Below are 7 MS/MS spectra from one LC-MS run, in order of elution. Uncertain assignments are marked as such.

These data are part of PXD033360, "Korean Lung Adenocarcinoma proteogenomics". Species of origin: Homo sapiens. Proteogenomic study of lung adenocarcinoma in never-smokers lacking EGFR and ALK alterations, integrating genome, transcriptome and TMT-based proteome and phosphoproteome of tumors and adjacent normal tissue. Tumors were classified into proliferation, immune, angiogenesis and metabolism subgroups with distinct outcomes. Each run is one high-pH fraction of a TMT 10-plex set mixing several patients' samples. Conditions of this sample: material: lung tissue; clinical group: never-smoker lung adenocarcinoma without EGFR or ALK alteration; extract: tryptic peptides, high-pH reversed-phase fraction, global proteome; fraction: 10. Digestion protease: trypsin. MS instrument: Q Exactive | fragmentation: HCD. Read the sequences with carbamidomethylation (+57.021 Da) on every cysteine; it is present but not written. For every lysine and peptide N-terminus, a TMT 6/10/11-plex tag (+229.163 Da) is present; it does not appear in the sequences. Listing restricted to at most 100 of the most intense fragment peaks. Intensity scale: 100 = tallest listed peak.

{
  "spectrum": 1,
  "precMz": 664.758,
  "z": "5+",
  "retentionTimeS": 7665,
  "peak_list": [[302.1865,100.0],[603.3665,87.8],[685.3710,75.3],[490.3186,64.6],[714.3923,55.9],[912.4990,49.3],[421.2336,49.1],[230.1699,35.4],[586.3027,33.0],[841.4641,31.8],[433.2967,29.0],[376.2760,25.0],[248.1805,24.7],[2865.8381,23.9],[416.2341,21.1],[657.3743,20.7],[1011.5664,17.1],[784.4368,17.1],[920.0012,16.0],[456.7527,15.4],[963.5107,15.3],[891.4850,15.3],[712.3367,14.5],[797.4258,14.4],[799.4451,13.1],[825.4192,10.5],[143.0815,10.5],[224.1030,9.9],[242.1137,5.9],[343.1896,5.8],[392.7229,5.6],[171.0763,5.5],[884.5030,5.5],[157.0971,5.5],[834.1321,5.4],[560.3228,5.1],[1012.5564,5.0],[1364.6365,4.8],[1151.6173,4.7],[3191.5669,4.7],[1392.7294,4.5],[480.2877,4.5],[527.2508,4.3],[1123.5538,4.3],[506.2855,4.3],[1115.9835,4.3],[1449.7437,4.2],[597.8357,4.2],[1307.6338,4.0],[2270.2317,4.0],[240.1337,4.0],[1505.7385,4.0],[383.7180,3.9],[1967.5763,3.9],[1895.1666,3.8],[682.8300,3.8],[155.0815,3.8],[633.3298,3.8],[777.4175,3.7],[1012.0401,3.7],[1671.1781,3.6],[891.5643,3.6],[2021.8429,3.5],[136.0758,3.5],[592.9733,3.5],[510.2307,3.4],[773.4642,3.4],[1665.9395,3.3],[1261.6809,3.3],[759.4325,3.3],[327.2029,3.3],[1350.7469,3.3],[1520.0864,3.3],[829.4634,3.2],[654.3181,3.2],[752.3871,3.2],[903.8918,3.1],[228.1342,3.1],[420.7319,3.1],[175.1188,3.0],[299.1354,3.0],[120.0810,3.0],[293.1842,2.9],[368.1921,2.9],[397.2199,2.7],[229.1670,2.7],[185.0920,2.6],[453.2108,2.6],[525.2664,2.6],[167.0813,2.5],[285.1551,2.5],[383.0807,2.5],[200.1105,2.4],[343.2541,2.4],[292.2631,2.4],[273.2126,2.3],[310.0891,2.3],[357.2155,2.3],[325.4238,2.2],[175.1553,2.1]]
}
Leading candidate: GEP[+15.9949]GVVGAVGTAGPSGPSGLP[+15.9949]GERGAAGIP[+15.9949]GGK [0.75]
Fragment annotation:
ion	m/z
internal-AA	143.0815
internal-GP	155.0815
internal-GV	157.0971
internal-PS-H2O	167.0813
internal-P[+15.9949]G	171.0763
internal-PS	185.0920
internal-GPS-H2O	224.1030
internal-VGA	228.1342
intact tag	230.1699
internal-GPS	242.1137
internal-GAVG	285.1551
internal-GPSG	299.1354
y4^2+	302.1865
internal-VVGA	327.2029
y1	376.2760
b2	416.2341
y2	433.2967
y3	490.3186
internal-PSGLP[+15.9949]G	525.2664
b4	586.3027
y4	603.3665
a5	657.3743
b5	685.3710
y13^2+	714.3923
y6	773.4642
b6	784.4368
y15^2+	799.4451
b7	841.4641
a8	884.5030
y17^2+	891.4850
b8	912.4990
y18^2+	920.0012
y19^2+	963.5107
b9	1011.5664
y20^2+	1012.0401
b11-H2O	1151.6173

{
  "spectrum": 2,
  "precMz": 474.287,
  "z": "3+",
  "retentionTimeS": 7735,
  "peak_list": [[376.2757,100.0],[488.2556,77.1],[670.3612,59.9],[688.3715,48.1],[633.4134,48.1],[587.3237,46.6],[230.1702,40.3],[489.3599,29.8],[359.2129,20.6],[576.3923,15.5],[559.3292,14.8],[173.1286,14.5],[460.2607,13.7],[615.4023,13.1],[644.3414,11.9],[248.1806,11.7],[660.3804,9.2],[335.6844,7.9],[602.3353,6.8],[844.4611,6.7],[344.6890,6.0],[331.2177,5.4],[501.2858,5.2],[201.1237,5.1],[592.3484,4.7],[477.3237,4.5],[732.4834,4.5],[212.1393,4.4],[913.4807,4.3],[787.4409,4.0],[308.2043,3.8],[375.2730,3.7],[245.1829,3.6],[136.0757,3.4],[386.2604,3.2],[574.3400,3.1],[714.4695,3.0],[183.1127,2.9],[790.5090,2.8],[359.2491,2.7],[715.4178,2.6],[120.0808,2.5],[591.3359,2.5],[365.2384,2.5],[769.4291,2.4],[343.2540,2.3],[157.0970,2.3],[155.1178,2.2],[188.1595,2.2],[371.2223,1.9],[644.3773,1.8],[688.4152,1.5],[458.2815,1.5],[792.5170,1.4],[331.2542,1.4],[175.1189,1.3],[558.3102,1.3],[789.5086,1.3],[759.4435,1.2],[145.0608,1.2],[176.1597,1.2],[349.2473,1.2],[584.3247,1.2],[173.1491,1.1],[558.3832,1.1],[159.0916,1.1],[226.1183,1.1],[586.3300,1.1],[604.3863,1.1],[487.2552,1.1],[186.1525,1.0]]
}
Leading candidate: EEVTVGSLK isolated at M+1 [0.99]
Fragment annotation:
ion	m/z
internal-GS	145.0608
internal-VG	157.0970
internal-VT-CO	173.1286
internal-VT-H2O	183.1127
internal-VT	201.1237
intact tag	230.1702
y2^2+	245.1829
y4-H2O^2+	308.2043
a1	331.2177
b1	359.2129
y1-NH3	359.2491
y1	376.2757
a2	460.2607
b2	488.2556
y2	489.3599
y3-H2O	558.3832
a3	559.3292
y3	576.3923
b3	587.3237
y4-H2O	615.4023
y4	633.4134
a4	660.3804
b4-H2O	670.3612
b4	688.3715
y5-H2O	714.4695
y5	732.4834
a5	759.4435
b5-H2O	769.4291
b5	787.4409
b6	844.4611
b7-H2O	913.4807

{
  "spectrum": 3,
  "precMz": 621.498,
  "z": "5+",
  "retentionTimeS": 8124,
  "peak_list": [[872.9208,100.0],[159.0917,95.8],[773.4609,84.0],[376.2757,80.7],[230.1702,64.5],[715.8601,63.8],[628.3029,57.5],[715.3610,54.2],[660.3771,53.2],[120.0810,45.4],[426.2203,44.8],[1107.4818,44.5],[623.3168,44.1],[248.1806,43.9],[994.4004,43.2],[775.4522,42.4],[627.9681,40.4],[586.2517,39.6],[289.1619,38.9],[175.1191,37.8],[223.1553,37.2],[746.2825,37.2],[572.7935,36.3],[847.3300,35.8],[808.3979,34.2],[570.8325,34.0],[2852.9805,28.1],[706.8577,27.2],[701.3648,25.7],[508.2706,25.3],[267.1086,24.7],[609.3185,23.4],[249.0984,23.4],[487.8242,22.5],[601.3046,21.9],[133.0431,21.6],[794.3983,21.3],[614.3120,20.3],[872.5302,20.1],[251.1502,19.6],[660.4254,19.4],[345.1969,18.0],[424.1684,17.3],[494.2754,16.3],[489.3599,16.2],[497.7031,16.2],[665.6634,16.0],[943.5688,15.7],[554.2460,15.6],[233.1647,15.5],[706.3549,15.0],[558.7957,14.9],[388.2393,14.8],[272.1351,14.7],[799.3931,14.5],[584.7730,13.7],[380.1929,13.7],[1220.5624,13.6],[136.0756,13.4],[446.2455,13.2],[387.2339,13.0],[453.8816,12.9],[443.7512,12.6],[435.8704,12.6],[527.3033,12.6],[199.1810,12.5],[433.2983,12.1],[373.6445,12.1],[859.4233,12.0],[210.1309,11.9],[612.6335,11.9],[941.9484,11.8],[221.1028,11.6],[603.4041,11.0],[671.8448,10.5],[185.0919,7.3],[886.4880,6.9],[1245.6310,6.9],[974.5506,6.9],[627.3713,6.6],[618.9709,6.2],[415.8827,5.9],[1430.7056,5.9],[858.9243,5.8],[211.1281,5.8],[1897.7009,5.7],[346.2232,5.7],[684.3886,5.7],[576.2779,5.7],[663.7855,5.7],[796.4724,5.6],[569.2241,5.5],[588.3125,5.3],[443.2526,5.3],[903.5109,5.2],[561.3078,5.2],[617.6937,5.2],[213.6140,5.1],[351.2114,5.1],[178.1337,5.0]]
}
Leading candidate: DTVRGQEETPSWEHILFTCCHNR isolated at M+2 [0.99]
Fragment annotation:
ion	m/z
imm. F	120.0810
imm. C(cam)	133.0431
imm. W	159.0917
y1	175.1191
internal-PS	185.0919
y3^2+	213.6140
internal-HI-CO	223.1553
intact tag	230.1702
internal-EH-H2O	249.0984
internal-HI	251.1502
internal-EH	267.1086
y2-NH3	272.1351
y2	289.1619
b1	345.1969
b4^2+	351.2114
y5^2+	373.6445
internal-EHI	380.1929
y6^2+	424.1684
y3	426.2203
b6^2+	443.7512
b2	446.2455
y7^2+	497.7031
b7^2+	508.2706
b3-H2O	527.3033
y8^2+	554.2460
y4-NH3	569.2241
b8^2+	572.7935
y4	586.2517
b9-H2O^2+	614.3120
precursor-NH3^5+	617.6937
b9^2+	623.3168
b14^3+	627.9681
b14^3+ iso1	628.3029
b15^3+	665.6634
b10^2+	671.8448
b4-NH3	684.3886
b11-H2O^2+	706.3549
b11-H2O^2+ iso1	706.8577
b11^2+	715.3610
b11^2+ iso1	715.8601
y5	746.2825
b12-H2O^2+	799.3931
b12^2+	808.3979
y6	847.3300
b13^2+	872.9208
b6	886.4880
y7	994.4004
y8	1107.4818
y9	1220.5624
b9	1245.6310

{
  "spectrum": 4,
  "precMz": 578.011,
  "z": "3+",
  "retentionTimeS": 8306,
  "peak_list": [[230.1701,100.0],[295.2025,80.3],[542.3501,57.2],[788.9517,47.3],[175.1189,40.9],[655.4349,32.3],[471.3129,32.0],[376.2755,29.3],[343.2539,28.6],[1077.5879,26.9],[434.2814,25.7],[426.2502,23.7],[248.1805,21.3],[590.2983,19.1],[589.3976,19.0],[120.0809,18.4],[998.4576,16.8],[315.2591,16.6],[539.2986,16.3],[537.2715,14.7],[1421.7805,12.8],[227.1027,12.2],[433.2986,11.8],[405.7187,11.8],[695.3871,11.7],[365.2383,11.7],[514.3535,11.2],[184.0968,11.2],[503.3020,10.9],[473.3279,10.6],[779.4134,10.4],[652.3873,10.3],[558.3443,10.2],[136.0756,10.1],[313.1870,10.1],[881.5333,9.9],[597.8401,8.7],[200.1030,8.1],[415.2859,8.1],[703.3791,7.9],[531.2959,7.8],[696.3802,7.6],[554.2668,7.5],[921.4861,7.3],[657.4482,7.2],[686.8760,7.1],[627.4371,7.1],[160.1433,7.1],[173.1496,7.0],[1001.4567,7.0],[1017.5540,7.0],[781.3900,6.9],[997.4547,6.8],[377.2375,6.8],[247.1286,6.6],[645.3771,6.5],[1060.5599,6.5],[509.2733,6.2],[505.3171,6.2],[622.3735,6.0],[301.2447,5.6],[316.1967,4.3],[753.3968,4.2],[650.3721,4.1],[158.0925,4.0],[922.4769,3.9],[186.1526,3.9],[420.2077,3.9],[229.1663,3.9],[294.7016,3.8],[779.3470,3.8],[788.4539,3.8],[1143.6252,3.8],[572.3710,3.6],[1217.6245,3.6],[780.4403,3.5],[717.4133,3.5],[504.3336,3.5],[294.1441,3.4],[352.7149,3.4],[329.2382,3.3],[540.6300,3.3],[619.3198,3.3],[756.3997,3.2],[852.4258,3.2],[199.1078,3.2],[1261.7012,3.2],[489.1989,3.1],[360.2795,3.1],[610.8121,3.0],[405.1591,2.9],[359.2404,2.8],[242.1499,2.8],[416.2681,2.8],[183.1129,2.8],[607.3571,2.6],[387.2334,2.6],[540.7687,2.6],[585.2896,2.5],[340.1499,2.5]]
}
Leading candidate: IQALPEFDGKR [0.99]
Fragment annotation:
ion	m/z
imm. F	120.0809
y1-NH3	158.0925
y1	175.1189
intact tag	230.1701
y3^2+	295.2025
internal-QAL	313.1870
a1	315.2591
b1	343.2539
y4^2+	352.7149
y5^2+	426.2502
b2	471.3129
internal-PEFD	489.1989
a3	514.3535
y7^2+	539.2986
b3	542.3501
y3-NH3	572.3710
y3	589.3976
a4	627.4371
b4	655.4349
y10-NH3^2+	686.8760
y10^2+	695.3871
b6	881.5333
y7-NH3	1060.5599
y7	1077.5879
b8	1143.6252
y9	1261.7012

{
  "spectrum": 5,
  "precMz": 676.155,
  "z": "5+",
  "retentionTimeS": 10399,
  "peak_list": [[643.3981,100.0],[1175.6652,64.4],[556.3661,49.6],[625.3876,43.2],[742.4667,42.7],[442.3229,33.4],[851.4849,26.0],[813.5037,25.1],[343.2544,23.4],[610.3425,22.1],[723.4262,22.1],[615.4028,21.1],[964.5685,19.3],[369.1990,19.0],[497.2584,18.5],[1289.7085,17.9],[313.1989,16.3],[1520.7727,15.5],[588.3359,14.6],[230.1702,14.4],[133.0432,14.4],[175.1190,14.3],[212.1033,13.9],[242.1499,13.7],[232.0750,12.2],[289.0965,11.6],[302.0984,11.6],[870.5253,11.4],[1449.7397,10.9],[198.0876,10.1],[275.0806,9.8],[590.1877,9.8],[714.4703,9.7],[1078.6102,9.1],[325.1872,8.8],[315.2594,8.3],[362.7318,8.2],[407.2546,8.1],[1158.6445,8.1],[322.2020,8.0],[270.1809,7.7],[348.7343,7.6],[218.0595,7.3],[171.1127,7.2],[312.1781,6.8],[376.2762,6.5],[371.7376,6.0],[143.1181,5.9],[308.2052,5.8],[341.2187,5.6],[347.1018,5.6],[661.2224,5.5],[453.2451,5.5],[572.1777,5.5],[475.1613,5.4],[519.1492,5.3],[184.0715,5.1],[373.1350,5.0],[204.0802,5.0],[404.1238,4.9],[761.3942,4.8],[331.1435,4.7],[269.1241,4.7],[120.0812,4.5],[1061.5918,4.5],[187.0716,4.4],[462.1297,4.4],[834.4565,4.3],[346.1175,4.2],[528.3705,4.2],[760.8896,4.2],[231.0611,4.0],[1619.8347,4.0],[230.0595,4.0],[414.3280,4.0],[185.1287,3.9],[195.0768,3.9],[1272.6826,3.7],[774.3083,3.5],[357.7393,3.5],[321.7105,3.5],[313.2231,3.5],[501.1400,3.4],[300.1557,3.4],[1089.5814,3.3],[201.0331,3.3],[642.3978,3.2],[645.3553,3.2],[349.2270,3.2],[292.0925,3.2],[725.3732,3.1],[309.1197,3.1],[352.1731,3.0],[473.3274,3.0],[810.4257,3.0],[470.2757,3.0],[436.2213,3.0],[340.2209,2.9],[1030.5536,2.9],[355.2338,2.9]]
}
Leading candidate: LVNSVAGCADDALAGLVACNPNLQLLQGHR isolated at M+1 [0.99]
Fragment annotation:
ion	m/z
imm. C(cam)	133.0432
internal-VA-CO	143.1181
internal-VA	171.1127
y1	175.1190
internal-AL	185.1287
internal-AD	187.0716
internal-CA-CO	204.0802
internal-NP	212.1033
internal-GC	218.0595
intact tag	230.1702
internal-DD	231.0611
internal-CA	232.0750
internal-LQ	242.1499
internal-GLV	270.1809
internal-CN	275.0806
internal-AGC	289.0965
internal-DAL	300.1557
internal-ADD	302.0984
y2	312.1781
a1	315.2594
internal-PNL	325.1872
internal-VAC	331.1435
internal-AGLV	341.2187
b1	343.2544
internal-ACN	346.1175
internal-CAD	347.1018
y3-NH3	352.1731
internal-LQL	355.2338
y3	369.1990
internal-ADDA	373.1350
internal-GCAD	404.1238
a2	414.3280
b2	442.3229
internal-PNLQ	453.2451
internal-CADD	462.1297
y4	497.2584
a3	528.3705
b3	556.3661
y10^2+	588.3359
y5	610.3425
a4	615.4028
b4-H2O	625.3876
b4	643.3981
y11^2+	645.3553
a5	714.4703
y6	723.4262
y12^2+	725.3732
b5	742.4667
y13^2+	760.8896
y13^2+ iso1	761.3942
y14^2+	810.4257
b6	813.5037
y7-NH3	834.4565
y7	851.4849
b7	870.5253
y8	964.5685
b8	1030.5536
y9-NH3	1061.5918
y9	1078.6102
y10-NH3	1158.6445
y10	1175.6652
y11-NH3	1272.6826
y11	1289.7085
y12	1449.7397
y13	1520.7727
y14	1619.8347

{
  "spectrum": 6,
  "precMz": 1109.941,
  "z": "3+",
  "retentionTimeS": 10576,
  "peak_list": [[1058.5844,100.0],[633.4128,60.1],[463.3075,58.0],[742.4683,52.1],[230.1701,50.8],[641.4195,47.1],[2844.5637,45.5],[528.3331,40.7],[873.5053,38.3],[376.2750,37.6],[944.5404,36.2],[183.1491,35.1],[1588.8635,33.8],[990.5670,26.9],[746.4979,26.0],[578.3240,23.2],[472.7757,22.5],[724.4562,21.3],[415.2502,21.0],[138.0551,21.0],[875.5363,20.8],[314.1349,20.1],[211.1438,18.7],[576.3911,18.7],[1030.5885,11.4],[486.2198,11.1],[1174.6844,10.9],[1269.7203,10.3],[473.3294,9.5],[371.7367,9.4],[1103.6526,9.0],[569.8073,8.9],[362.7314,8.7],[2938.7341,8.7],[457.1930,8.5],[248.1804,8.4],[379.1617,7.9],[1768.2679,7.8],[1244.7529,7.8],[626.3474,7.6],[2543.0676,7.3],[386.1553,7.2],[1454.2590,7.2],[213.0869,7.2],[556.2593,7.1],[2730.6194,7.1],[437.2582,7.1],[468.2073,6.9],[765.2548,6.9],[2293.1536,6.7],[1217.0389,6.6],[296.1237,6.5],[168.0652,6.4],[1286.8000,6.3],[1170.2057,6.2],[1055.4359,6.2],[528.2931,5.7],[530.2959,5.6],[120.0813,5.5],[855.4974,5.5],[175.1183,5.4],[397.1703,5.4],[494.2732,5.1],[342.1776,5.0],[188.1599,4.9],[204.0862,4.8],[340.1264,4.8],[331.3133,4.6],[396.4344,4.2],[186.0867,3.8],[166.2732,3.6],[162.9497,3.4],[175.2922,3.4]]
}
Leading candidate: GQILTMANPIIGNGGAPDTTALDELGLSK isolated at M+2 [0.65]; GQILTMANPIIGN[+0.9840]GGAPDTTALDELGLSK isolated at M+1 [0.35]
The extra dalton could be deamidation or an isotope peak.
Fragment annotation, taking the likeliest candidate:
ion	m/z
internal-PI-CO	183.1491
internal-AN	186.0867
internal-PI	211.1438
internal-PD	213.0869
intact tag	230.1701
internal-PDT-H2O	296.1237
internal-PDT	314.1349
internal-IGNG	342.1776
y1	376.2750
b2	415.2502
y2	463.3075
internal-PDTTA	486.2198
b3	528.3331
y3	576.3911
y4	633.4128
b4	641.4195
b5-H2O	724.4562
b5	742.4683
y5	746.4979
b6-H2O	855.4974
b6	873.5053
y6	875.5363
b7	944.5404
y7	990.5670
a8	1030.5885
b8	1058.5844
y8	1103.6526
y9	1174.6844
y13	1588.8635

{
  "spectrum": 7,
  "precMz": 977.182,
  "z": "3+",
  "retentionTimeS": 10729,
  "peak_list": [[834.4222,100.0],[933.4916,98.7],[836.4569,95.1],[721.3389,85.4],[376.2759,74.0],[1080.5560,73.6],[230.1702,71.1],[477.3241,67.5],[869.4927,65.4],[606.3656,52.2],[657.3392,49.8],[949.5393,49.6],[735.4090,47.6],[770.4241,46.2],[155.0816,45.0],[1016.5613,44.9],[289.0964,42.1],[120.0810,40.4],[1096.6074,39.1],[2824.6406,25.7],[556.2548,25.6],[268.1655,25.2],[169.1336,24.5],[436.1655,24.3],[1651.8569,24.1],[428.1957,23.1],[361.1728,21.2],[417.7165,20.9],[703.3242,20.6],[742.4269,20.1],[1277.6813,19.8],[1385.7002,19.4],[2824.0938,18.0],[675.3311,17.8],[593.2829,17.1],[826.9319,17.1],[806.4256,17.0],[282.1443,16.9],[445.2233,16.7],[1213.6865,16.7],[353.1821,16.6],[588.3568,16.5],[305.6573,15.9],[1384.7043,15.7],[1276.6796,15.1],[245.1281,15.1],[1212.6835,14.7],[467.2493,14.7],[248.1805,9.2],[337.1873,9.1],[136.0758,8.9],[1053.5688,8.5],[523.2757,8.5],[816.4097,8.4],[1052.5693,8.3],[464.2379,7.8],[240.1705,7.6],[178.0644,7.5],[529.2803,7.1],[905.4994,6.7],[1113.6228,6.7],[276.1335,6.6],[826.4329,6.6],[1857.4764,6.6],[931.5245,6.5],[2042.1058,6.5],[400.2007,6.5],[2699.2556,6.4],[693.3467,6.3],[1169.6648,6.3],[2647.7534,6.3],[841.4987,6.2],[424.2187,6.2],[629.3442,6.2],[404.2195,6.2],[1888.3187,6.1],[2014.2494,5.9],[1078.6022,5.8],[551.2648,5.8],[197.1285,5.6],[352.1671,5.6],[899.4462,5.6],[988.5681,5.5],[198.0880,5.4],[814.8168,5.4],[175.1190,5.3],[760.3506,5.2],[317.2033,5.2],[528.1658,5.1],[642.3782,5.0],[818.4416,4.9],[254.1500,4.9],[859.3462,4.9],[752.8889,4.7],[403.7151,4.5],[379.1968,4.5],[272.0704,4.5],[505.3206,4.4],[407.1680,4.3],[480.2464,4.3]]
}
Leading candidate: SM[+15.9949]EQIVFPVPGICQFLTEETK isolated at M+2 [0.99]
Fragment annotation:
ion	m/z
imm. F	120.0810
internal-PG	155.0816
internal-PV-CO	169.1336
internal-PV	197.1285
intact tag	230.1702
internal-FP	245.1281
internal-VPG	254.1500
internal-PGI	268.1655
internal-QF	276.1335
internal-CQ	289.0964
b1	317.2033
y1	376.2759
internal-PGIC	428.1957
internal-CQF	436.1655
b2	464.2379
y2	477.3241
b3-CH4SO	529.2803
internal-PGICQ	556.2548
y3-H2O	588.3568
b3	593.2829
y3	606.3656
b4-CH4SO	657.3392
a4	693.3467
b4-H2O	703.3242
b4	721.3389
y4	735.4090
b5-CH4SO	770.4241
a5	806.4256
b5-H2O	816.4097
y5-H2O	818.4416
y12^2+	826.4329
y12^2+ iso1	826.9319
b5	834.4222
y5	836.4569
b6-CH4SO	869.4927
a6	905.4994
y6-H2O	931.5245
b6	933.4916
y6	949.5393
b7-CH4SO	1016.5613
a7	1052.5693
a7 iso1	1053.5688
y7-H2O	1078.6022
b7	1080.5560
y7	1096.6074
b9-CH4SO	1212.6835
b9-CH4SO iso1	1213.6865
b9	1276.6796
b9 iso1	1277.6813
y9	1384.7043
y9 iso1	1385.7002
y12	1651.8569